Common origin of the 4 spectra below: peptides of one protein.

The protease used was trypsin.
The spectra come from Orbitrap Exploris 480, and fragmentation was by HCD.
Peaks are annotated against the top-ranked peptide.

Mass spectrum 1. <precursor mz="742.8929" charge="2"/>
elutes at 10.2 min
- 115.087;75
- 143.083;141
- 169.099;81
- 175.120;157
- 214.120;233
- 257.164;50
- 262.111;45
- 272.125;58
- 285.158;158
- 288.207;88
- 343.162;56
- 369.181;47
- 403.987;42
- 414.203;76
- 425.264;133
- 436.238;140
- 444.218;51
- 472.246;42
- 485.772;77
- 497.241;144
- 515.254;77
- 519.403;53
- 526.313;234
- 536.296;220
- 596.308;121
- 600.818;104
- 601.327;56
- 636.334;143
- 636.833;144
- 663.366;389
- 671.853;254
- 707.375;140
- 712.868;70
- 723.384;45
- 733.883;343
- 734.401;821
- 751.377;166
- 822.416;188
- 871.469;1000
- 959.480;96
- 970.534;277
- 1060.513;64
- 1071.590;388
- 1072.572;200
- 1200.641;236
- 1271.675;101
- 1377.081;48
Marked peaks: 175.120 (y1 +R), 288.207 (y2 +L), 425.264 (y3 +H), 526.313 (y4 +T), 663.366 (y5 +H), 734.401 (y6 +A), 871.469 (y7 +H), 436.238 (y7^2), 970.534 (y8 +V), 485.772 (y8^2), 1071.590 (y9 +T), 536.296 (y9^2), 1200.641 (y10 +E), 600.818 (y10^2), 1271.675 (y11 +A), 636.334 (y11^2), 671.853 (y12^2 +A), 707.375 (y13^2 +A), 143.083 (b2 +AA), 214.120 (b3 +A), 285.158 (b4 +A), 414.203 (b5 +E), 515.254 (b6 +T), 751.377 (b8 +VH), 822.416 (b9 +A), 959.480 (b10 +H), 1060.513 (b11 +T), 497.241 (b6-H2O), 596.308 (b7-H2O), 115.087 (a2), 257.164 (a4), 723.384 (a8), 733.883 (parent-H2O^2), 272.125 (int AAE), 343.162 (int AAAE), 636.833 (y11^2 13C)
Call: AAAAETVHAHTHLR - 99%

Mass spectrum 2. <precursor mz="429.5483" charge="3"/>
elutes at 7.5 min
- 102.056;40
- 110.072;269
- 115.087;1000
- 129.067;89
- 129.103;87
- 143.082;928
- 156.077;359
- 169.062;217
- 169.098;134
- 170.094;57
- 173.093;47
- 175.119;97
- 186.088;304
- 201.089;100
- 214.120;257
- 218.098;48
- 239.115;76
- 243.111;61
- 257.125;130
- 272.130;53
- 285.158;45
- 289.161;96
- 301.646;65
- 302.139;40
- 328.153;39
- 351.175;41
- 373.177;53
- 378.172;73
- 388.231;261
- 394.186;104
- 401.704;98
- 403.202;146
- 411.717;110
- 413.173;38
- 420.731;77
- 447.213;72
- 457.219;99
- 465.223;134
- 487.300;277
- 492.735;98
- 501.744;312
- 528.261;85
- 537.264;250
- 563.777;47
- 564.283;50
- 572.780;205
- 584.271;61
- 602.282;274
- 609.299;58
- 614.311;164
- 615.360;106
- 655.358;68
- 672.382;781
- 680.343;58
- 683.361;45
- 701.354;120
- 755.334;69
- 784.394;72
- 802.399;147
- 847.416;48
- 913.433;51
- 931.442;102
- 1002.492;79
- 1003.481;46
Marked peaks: 156.077 (y1 +H), 257.125 (y2 +T), 129.067 (y2^2), 394.186 (y3 +H), 465.223 (y4 +A), 602.282 (y5 +H), 301.646 (y5^2), 701.354 (y6 +V), 351.175 (y6^2), 802.399 (y7 +T), 401.704 (y7^2), 931.442 (y8 +E), 501.744 (y9^2 +A), 537.264 (y10^2 +A), 572.780 (y11^2 +A), 143.082 (b2 +AA), 214.120 (b3 +A), 285.158 (b4 +A), 239.115 (y2-H2O), 447.213 (y4-H2O), 584.271 (y5-H2O), 784.394 (y7-H2O), 913.433 (y8-H2O), 457.219 (y8-H2O^2), 492.735 (y9-H2O^2), 528.261 (y10-H2O^2), 563.777 (y11-H2O^2), 115.087 (a2), 173.093 (int AE-CO), 201.089 (int AE), 302.139 (int AET), 102.056 (immonium E), 110.072 (immonium H), 564.283 (y11-H2O^2 13C)
Call: AAAAAETVHAHTH - 99%

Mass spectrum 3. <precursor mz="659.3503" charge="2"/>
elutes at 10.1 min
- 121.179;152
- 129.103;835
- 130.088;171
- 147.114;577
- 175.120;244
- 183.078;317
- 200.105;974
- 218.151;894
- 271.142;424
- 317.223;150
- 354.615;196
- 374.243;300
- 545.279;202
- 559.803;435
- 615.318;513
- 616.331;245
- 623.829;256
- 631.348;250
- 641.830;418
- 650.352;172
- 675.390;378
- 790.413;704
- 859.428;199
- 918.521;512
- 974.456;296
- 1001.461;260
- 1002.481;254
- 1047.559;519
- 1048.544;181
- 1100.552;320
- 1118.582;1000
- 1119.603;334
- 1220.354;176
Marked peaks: 147.114 (y1 +K), 218.151 (y2 +A), 317.223 (y3 +V), 374.243 (y4 +G), 675.390 (y7 +GMI), 790.413 (y8 +D), 918.521 (y9 +K), 1047.559 (y10 +E), 1118.582 (y11 +A), 559.803 (y11^2), 623.829 (y12^2 +Q), 200.105 (b2 +AQ), 271.142 (b3 +A), 1100.552 (b11), 129.103 (y1-H2O), 130.088 (y1-NH3), 615.318 (y12-NH3^2), 183.078 (b2-NH3), 650.352 (parent-H2O^2)
Call: AQAEKDGMIGVAK - 99%

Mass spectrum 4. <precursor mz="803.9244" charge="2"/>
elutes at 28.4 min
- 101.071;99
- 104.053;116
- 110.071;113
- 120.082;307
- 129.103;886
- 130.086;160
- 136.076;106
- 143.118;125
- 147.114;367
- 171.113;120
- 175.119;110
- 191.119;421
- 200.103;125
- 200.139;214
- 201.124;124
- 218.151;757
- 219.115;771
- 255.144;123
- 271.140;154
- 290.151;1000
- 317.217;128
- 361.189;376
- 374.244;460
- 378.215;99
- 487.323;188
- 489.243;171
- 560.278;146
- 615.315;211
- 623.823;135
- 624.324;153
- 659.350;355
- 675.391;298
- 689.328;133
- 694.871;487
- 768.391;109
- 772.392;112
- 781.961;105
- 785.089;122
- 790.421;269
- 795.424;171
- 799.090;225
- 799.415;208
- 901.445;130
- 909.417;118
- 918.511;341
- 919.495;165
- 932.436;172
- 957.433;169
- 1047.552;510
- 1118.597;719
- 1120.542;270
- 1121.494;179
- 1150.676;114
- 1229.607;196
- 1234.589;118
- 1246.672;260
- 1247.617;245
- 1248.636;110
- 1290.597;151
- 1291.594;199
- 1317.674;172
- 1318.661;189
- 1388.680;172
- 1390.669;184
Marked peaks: 147.114 (y1 +K), 218.151 (y2 +A), 317.217 (y3 +V), 374.244 (y4 +G), 487.323 (y5 +I), 675.391 (y7 +GM), 790.421 (y8 +D), 918.511 (y9 +K), 1047.552 (y10 +E), 1118.597 (y11 +A), 623.823 (y12^2 +Q), 1317.674 (y13 +A), 659.350 (y13^2), 694.871 (y14^2 +A), 768.391 (y15^2 +F), 219.115 (b2 +AF), 290.151 (b3 +A), 361.189 (b4 +A), 489.243 (b5 +Q), 560.278 (b6 +A), 689.328 (b7 +E), 932.436 (b9 +KD), 1290.597 (b13), 129.103 (y1-H2O), 130.086 (y1-NH3), 200.139 (y2-H2O), 201.124 (y2-NH3), 772.392 (y8-H2O), 1229.607 (y12-NH3), 615.315 (y12-NH3^2), 799.415 (b8-H2O), 191.119 (a2), 143.118 (int IG-CO), 171.113 (int IG), 200.103 (int AQ), 271.140 (int AAQ), 101.071 (immonium Q), 104.053 (immonium M), 120.082 (immonium F), 624.324 (y12^2 13C), 1291.594 (b13 13C)
Call: AFAAQAEKDGMIGVAK - 99%

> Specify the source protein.
Rubrerythrin (C3Y92_09105, A0A4P6HKD0, Solidesulfovibrio carbinolicus).

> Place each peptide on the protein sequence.
AFAAQAEKDGMIGVAK (24-39), AQAEKDGMIGVAK (27-39), AAAAAETVHAHTH (43-55), AAAAETVHAHTHLR (44-57).

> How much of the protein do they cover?
The sequence coverage is 31 of 164 residues, equal to 19%.